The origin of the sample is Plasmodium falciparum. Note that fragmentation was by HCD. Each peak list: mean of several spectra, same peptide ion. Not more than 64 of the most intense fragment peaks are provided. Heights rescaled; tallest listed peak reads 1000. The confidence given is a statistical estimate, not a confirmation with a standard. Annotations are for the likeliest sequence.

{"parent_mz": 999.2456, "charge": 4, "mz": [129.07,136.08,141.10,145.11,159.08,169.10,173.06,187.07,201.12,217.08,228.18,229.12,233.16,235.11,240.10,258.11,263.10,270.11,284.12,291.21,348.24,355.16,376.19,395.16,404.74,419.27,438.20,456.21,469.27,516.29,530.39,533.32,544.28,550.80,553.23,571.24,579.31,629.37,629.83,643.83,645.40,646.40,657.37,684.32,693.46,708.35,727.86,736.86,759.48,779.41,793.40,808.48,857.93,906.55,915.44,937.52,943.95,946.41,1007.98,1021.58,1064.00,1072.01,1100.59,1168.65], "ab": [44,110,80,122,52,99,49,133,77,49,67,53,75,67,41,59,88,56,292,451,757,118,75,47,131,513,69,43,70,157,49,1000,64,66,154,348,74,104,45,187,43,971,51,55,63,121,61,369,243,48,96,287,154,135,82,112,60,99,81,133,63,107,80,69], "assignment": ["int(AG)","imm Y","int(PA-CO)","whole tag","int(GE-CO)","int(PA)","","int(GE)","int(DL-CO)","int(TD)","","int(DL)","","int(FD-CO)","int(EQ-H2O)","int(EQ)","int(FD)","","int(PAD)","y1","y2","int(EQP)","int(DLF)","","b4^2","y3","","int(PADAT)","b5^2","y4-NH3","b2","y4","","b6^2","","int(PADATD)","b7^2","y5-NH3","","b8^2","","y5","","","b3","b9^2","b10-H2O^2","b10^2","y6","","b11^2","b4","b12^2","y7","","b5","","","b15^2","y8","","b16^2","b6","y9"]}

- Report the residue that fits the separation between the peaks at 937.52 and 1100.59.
  The peaks are 163.07 apart, matching tyrosine (Y) with residue mass 163.06.

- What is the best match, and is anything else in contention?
  (itraq4)-K(itraq4)LYDEYGEEGLENGEQPADATDLFDFILNAGK(itraq4), 0.99

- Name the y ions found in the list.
  y1, y2, y3, y4, y5, y6, y7, y8 and y9.

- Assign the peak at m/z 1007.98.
  At m/z 1007.98 the ion is b15^2, which denotes the first 15 residues (KLYDEYGEEGLENGE), charge 2+.

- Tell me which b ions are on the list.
  b2, b3, b4, b5, b6, b7, b8, b9, b10, b11, b12, b15 and b16.